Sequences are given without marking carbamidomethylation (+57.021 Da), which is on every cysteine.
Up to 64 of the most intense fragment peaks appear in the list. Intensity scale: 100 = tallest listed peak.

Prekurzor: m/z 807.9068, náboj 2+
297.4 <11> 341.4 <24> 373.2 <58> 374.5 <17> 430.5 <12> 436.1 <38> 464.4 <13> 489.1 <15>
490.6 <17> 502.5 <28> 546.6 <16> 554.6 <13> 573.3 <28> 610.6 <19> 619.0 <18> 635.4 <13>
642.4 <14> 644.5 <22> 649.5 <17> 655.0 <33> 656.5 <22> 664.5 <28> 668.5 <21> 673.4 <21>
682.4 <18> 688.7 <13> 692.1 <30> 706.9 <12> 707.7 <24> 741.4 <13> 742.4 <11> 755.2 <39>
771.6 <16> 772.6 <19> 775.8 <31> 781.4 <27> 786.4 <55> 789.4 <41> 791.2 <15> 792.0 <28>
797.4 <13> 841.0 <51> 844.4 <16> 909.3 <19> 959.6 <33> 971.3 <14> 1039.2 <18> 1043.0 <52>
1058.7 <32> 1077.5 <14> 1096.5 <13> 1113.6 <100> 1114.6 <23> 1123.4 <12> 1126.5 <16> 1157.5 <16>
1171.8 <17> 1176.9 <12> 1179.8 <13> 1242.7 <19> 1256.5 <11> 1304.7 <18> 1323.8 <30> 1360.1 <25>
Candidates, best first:
1) NPFALLN(deam)EAAAEPEK (99%)
Monoisotopic mass: 1613.7937 Da | Matched intensity: 27% | Bonds covered: 7 of 14 | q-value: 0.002 | Taxon: Serendipita vermifera
Labelled peaks: 341.4 is b3-H2O, 373.2 is y3, 430.5 is b4, 502.5 is y4, 573.3 is y5, 644.5 is y6, 656.5 is b6, 771.6 is b7, 844.4 is y8, 959.6 is y9, 1113.6 is b11, 1114.6 is b11 isotope, 1242.7 is b12

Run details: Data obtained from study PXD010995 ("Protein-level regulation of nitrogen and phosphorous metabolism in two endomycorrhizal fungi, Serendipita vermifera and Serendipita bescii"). Derived from Serendipita vermifera MAFF 305830. The enzyme used for digestion was trypsin. Fragments were measured at unit resolution, so match them within 0.5 m/z.